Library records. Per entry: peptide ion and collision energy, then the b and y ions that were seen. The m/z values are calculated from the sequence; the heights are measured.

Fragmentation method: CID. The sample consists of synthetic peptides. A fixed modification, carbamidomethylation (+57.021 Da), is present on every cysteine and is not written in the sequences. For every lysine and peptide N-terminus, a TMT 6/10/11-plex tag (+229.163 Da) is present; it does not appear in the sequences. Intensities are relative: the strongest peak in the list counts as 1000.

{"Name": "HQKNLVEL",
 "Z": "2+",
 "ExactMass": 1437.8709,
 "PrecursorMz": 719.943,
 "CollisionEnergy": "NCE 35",
 "peak_list": [[367.229, 60, "b1"], [483.798, 230, "b4^2"], [495.288, 40, "b2"], [540.340, 440, "b5^2"], [589.874, 890, "b6^2"], [654.395, 1000, "b7^2"], [852.546, 10, "b3"], [944.598, 60, "y6"], [1072.656, 70, "y7"], [1079.673, 10, "b5"], [1178.741, 10, "b6"]]}

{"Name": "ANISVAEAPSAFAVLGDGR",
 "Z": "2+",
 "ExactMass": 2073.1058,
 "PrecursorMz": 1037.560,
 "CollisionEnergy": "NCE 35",
 "peak_list": [[301.207, 82, "b1"], [347.167, 20, "y3"], [415.250, 245, "b2"], [496.762, 20, "y10^2"], [517.273, 224, "y5"], [528.334, 388, "b3"], [545.288, 449, "y11^2"], [580.807, 41, "y12^2"], [615.366, 531, "b4"], [616.341, 163, "y6"], [645.328, 41, "y13^2"], [680.846, 102, "y14^2"], [687.378, 143, "y7"], [714.435, 449, "b5"], [773.897, 143, "y16^2"], [785.472, 490, "b6"], [830.439, 184, "y17^2"], [834.447, 204, "y8"], [887.460, 82, "y18^2"], [905.484, 143, "y9"], [914.514, 796, "b7"], [985.552, 1000, "b8"], [992.516, 184, "y10"], [1089.569, 979, "y11"], [1160.606, 959, "y12"], [1169.636, 82, "b10"], [1240.673, 102, "b11"], [1289.648, 428, "y13"], [1360.686, 877, "y14"], [1387.742, 102, "b12"], [1458.779, 102, "b13"], [1459.754, 388, "y15"], [1546.786, 571, "y16"], [1557.847, 163, "b14"], [1659.870, 224, "y17"], [1670.932, 143, "b15"], [1727.953, 20, "b16"], [1842.980, 510, "b17"], [1900.001, 61, "b18"]]}

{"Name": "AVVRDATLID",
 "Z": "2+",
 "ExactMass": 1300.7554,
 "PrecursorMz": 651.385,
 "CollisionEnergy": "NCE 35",
 "peak_list": [[247.129, 20, "y2"], [301.207, 40, "b1"], [385.740, 250, "b5^2"], [400.276, 50, "b2"], [421.258, 20, "b6^2"], [471.782, 50, "b7^2"], [499.344, 40, "b3"], [528.324, 560, "b8^2"], [584.866, 1000, "b9^2"], [770.472, 30, "b5"], [803.426, 10, "y7"], [841.509, 10, "b6"], [902.494, 30, "y8"], [942.557, 30, "b7"], [1001.563, 40, "y9"], [1055.641, 110, "b8"]]}

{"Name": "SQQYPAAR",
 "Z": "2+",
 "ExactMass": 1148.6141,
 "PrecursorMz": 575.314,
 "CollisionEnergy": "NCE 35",
 "peak_list": [[175.119, 160, "y1"], [246.156, 20, "y2"], [289.158, 60, "y5^2"], [317.202, 200, "b1"], [353.188, 20, "y6^2"], [414.246, 280, "y4"], [445.261, 240, "b2"], [705.368, 180, "y6"], [736.383, 1000, "b4"], [833.426, 230, "y7"], [904.473, 300, "b6"], [975.510, 420, "b7"]]}